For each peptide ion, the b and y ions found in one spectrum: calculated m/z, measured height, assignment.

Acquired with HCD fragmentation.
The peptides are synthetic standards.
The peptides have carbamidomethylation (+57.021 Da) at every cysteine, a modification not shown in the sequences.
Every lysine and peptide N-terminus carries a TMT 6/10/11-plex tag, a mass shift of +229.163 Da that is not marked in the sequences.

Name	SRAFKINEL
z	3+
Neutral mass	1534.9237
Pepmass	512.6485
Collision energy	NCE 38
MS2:
691.409|100 = b4
237.155|16 = b2^2+
132.102|12 = y1
610.372|12 = y8^2+
638.401|10 = b7^2+
524.837|9 = b5^2+
581.379|7 = b6^2+
375.187|4 = y3
473.303|4 = b2
702.922|4 = b8^2+
845.529|4 = y5
272.674|3 = b3^2+
532.321|3 = y7^2+
544.340|3 = b3
992.598|3 = y6
1063.635|3 = y7
317.202|1 = b1
END

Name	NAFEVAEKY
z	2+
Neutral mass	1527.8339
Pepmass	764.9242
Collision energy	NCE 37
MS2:
691.361|100 = b4
790.430|57 = b5
344.213|51 = b1
415.250|46 = b2
739.419|45 = y4
539.339|43 = y2
861.467|38 = b6
562.319|37 = b3
990.509|30 = b7
838.487|29 = y5
668.382|24 = y3
967.530|19 = y6
1114.598|18 = y7
1185.635|14 = y8
674.387|12 = b8^2+
END

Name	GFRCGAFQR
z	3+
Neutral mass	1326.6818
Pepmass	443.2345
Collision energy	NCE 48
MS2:
175.119|100 = y1
287.192|65 = b1
434.260|30 = b2
578.305|27 = y5
450.246|24 = y3
303.178|20 = y2
404.210|20 = b5^2+
738.335|18 = y6
295.684|16 = b3^2+
521.283|12 = y4
375.700|7 = b4^2+
439.729|6 = b6^2+
590.361|6 = b3
807.413|3 = b5
225.627|2 = y3^2+
878.450|2 = b6
END

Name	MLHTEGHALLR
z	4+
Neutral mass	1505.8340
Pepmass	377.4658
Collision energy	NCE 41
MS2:
361.211|100 = b1
474.295|74 = b2
175.119|62 = y1
472.324|48 = y4
288.203|33 = y2
401.287|33 = y3
398.227|21 = y7^2+
306.180|14 = b3^2+
333.706|14 = y6^2+
611.354|10 = b3
666.405|10 = y6
305.195|7 = y5^2+
356.704|7 = b4^2+
449.736|5 = b6^2+
795.447|5 = y7
609.383|2 = y5
841.444|2 = b5
898.465|2 = b6
END